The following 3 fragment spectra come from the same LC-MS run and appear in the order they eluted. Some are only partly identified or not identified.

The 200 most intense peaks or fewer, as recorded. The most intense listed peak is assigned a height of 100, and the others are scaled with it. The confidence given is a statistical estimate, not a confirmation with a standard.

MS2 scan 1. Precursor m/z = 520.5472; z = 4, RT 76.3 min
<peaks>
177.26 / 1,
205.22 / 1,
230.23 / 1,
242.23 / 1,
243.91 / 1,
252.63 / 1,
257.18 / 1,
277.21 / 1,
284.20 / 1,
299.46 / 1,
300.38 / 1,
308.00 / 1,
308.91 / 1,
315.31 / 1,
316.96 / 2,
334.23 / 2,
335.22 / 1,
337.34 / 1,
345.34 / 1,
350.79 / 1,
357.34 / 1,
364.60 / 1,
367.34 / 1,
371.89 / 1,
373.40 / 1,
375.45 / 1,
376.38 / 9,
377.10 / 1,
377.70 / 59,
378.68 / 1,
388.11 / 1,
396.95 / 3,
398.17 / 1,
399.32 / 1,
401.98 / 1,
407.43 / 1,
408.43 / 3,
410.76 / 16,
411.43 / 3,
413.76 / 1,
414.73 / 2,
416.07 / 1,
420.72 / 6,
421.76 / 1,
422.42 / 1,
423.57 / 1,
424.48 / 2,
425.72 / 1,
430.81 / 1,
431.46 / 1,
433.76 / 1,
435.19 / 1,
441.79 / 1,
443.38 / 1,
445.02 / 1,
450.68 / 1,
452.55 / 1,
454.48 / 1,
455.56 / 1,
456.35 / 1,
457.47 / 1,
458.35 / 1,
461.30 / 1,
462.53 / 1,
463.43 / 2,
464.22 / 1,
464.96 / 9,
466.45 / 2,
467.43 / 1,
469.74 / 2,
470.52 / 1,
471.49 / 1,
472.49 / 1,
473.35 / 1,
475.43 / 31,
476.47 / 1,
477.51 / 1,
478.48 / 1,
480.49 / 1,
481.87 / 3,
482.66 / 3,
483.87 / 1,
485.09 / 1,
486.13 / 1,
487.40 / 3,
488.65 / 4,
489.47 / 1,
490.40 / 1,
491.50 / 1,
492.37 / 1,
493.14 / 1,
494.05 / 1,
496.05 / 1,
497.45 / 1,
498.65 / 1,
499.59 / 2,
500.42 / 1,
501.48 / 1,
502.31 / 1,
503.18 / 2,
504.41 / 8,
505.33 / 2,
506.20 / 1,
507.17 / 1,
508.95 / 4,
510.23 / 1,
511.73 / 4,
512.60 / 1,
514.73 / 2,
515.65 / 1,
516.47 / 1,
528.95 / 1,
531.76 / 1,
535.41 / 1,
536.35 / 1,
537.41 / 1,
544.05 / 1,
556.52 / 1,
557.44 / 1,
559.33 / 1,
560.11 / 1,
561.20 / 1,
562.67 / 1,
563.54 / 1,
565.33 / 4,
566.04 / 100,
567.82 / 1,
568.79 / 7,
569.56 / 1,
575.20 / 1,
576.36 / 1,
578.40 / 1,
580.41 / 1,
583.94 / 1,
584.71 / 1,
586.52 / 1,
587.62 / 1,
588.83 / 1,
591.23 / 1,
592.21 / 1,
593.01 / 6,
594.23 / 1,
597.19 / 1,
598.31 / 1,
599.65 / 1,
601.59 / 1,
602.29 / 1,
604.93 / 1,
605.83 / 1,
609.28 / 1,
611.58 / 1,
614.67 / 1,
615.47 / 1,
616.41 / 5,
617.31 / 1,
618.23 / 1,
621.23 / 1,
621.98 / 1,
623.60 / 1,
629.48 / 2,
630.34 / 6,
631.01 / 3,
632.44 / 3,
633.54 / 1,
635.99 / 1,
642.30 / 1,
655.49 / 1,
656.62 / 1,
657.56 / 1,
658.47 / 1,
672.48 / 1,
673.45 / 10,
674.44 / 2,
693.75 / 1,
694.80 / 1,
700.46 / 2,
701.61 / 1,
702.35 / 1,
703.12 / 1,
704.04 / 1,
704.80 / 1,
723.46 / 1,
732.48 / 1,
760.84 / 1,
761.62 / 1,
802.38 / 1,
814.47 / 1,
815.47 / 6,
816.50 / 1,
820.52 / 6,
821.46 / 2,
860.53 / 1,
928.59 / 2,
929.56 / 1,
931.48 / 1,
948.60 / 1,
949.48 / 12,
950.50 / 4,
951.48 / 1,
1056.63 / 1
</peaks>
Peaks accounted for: no ion series assigned
Peptide candidates: unknown

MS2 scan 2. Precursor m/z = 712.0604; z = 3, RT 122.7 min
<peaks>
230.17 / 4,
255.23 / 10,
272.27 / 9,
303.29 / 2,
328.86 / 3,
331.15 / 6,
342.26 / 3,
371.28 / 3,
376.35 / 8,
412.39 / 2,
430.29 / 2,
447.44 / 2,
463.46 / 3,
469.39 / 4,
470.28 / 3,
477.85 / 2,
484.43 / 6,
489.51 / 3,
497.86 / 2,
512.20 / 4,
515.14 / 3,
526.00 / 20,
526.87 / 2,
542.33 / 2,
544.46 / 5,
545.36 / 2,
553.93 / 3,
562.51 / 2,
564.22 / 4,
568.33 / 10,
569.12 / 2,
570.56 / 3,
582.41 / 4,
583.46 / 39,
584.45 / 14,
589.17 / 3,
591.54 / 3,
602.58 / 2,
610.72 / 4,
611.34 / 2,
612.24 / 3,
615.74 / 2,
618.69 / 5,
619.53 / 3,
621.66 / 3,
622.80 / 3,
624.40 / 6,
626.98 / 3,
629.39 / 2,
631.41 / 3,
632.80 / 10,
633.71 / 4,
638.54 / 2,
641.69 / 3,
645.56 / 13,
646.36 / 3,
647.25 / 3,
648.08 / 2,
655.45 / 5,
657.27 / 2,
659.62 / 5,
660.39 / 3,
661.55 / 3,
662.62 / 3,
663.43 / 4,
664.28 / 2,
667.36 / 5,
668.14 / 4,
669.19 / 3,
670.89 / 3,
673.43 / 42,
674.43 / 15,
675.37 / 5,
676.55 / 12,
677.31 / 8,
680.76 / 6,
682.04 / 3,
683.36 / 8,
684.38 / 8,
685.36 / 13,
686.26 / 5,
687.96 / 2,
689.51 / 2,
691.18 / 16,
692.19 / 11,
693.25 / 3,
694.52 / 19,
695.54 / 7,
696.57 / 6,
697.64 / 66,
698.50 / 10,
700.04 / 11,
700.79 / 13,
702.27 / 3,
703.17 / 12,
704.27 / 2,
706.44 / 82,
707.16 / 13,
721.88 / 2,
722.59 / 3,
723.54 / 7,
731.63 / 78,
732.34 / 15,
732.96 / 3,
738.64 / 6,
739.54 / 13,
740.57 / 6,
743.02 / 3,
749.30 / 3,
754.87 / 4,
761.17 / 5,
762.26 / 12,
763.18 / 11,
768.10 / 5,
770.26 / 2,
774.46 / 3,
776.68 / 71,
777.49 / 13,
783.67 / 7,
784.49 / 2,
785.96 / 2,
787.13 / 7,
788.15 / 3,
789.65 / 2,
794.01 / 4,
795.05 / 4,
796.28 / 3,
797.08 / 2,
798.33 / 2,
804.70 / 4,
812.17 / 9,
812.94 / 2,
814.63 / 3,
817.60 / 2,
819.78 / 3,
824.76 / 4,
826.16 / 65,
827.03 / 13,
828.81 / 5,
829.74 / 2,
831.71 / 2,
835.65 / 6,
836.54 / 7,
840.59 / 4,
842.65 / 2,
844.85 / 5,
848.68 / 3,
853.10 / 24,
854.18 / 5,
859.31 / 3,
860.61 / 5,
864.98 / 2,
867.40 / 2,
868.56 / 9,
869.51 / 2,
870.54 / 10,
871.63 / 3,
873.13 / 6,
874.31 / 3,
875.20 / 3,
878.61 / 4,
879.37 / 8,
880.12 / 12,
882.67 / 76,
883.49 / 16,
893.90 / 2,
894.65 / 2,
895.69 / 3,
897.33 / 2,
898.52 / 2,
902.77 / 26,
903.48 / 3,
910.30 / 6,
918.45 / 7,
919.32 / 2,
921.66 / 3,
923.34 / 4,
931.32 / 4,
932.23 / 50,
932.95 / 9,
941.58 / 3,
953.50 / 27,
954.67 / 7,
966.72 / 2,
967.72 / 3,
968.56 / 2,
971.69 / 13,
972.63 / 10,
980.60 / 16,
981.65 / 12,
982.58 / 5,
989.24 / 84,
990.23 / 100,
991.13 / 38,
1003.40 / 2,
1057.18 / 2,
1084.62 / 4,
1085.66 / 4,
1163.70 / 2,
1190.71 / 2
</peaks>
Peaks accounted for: no ion series assigned
Peptide candidates: no reliable match

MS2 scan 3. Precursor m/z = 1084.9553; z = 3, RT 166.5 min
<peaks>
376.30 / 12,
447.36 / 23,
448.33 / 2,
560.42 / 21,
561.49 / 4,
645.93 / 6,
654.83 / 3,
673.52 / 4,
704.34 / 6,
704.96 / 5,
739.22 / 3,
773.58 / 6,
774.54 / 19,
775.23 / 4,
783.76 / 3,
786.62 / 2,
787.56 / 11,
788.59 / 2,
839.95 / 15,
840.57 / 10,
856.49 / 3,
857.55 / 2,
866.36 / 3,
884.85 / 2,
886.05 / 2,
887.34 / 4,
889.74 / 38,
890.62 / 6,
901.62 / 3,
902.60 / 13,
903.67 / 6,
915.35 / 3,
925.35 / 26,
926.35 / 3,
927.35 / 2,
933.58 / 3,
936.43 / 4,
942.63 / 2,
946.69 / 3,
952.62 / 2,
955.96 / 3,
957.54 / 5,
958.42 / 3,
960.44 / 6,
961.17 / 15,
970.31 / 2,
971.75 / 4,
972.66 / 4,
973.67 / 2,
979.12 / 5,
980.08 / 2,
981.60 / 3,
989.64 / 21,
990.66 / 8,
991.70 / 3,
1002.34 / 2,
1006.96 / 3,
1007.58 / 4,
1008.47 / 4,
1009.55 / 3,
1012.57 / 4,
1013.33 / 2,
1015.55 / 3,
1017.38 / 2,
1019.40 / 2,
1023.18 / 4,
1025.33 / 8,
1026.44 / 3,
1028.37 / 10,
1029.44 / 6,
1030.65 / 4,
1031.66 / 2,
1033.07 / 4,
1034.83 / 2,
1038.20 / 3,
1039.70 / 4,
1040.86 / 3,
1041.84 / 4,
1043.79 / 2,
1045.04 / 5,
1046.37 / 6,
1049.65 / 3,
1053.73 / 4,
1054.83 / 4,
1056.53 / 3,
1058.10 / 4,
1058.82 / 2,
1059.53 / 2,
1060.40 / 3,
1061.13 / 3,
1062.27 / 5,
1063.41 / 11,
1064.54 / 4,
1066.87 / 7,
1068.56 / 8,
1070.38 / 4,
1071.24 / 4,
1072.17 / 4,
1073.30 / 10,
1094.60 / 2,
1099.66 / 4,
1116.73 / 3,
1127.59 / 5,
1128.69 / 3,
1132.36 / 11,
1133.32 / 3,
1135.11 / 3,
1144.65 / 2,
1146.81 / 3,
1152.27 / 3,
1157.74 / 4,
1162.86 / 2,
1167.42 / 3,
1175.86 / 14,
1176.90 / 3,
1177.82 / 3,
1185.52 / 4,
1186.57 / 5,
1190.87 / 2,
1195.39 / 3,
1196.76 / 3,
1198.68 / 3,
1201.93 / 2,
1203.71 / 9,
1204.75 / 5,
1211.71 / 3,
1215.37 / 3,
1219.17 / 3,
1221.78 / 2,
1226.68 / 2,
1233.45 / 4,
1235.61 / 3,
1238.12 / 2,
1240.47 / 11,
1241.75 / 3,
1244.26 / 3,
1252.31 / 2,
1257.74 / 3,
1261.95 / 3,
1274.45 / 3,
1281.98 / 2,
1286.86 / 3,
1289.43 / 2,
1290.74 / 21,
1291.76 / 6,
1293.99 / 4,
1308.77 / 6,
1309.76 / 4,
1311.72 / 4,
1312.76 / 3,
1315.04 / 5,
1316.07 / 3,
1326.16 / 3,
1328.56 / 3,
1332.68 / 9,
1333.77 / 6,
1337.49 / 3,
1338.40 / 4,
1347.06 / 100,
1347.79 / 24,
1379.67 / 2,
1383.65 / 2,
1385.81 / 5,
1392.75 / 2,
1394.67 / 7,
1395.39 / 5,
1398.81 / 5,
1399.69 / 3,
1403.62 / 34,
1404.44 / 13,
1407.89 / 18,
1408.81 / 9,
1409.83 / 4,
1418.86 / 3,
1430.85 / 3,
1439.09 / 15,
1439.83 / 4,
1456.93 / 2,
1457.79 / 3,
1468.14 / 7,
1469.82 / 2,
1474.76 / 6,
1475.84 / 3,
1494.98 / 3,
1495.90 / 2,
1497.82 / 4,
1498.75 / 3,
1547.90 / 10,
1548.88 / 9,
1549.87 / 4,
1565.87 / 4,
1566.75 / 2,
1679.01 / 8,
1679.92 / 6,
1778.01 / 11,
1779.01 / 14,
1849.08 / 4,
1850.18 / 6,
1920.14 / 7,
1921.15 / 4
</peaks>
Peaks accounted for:
  1347.06 b24^2
  889.74 b15^2
  1403.62 b25^2 or y11
  925.35 b16^2
  447.36 y2
  989.64 y7
  560.42 y3
  774.54 b13-H2O^2
  1407.89 b11
  1439.09 b26^2
  839.95 b14^2
  1175.86 b21^2
  1779.01 b15 iso1
  902.60 y6
  376.30 y1
  787.56 y5
  1778.01 b15
  1240.47 y22^2
  1132.36 b20^2
  1547.90 b13-H2O
  1332.68 y10
  1408.81 b11 iso1
  1548.88 b13-H2O iso1
  1203.71 y9
  1025.33 b18^2
  990.66 y7 iso1
  1679.01 b14
  1920.14 b17
  1333.77 y10 iso1
  773.58 b5
  1308.77 b10
  903.67 y6 iso1
  1679.92 b14 iso1
  1474.76 y12
  1204.75 y9 iso1
  1385.81 y11-H2O
  1007.58 b7
  1921.15 b17 iso1
  1309.76 b10 iso1
  673.52 y4
  1849.08 b16
  561.49 y3 iso1
  1565.87 b13
  1475.84 y12 iso1
  1494.98 b12
  788.59 y5 iso1
  1566.75 b13 iso1
  448.33 y2 iso1
  1094.60 b8
  1495.90 b12 iso1
Peptide candidates:
  [TMT6plex]-VLLAFYASTIVSALVAAEDVSDNIIAK[TMT6plex] via the M+1 peak [99%]

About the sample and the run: The sample analysed here came from Homo sapiens. Protein digestion was performed with trypsin. MS2 spectra: CID, acquired on Orbitrap Fusion Lumos. Fragment tolerance: 0.5 m/z.